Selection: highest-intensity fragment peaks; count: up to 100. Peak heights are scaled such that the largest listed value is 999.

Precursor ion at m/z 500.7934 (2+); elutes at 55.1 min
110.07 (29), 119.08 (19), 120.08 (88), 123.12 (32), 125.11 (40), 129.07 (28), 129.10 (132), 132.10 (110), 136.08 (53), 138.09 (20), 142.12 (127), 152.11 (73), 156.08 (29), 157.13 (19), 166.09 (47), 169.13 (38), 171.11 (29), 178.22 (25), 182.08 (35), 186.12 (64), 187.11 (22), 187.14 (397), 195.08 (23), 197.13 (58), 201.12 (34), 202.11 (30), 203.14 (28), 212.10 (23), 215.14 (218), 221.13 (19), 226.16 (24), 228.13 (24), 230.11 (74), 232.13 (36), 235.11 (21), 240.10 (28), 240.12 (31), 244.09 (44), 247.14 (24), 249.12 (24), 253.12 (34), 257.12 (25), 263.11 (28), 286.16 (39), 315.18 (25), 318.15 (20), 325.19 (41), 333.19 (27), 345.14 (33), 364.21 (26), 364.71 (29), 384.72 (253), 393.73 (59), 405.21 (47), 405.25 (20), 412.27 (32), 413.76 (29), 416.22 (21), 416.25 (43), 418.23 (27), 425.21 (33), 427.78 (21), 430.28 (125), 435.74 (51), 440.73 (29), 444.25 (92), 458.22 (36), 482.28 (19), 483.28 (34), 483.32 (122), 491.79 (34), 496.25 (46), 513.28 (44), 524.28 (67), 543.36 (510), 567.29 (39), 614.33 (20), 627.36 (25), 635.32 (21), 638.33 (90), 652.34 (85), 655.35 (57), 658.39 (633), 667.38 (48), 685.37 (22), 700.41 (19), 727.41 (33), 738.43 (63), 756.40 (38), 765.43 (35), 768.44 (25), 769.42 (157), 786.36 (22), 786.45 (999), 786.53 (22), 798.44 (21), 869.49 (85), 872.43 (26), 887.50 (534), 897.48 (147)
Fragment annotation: 132.10 -> y1 | 203.14 -> y2 | 430.28 -> y4 | 543.36 -> y5 | 658.39 -> y6 | 786.45 -> y7 | 393.73 -> y7++ | 887.50 -> y8 | 444.25 -> y8++ | 215.14 -> b2 | 458.22 -> b4 | 727.41 -> b6 | 364.21 -> b6++ | 798.44 -> b7 | 869.49 -> b8 | 412.27 -> y4-H2O | 768.44 -> y7-H2O | 769.42 -> y7-NH3 | 384.72 -> y7-H2O++ | 435.74 -> y8-NH3++ | 197.13 -> b2-H2O | 325.19 -> b3-H2O | 187.14 -> a2 | 491.79 -> p-H2O++ | 212.10 -> TQ-H2O internal | 230.11 -> TQ internal | 244.09 -> QD internal | 345.14 -> TQD internal | 513.28 -> QDIR internal
Sequences that fit:
  LTQDIRAAL - 0.99
Chemical formula: C43H77N13O14
Calculated monoisotopic mass: 999.5713 Da
Backbone bonds with an ion: 8 of 8
Taxon: Homo sapiens
Order taken from the database: none

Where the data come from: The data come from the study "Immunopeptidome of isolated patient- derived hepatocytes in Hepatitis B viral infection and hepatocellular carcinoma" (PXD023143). The analysed material came from Homo sapiens. Sample conditions: extract: HLA-I bound peptides (immunoprecipitation). Digestion protocol: none (no protease). Fragmentation: HCD; instrument: Orbitrap Fusion Lumos.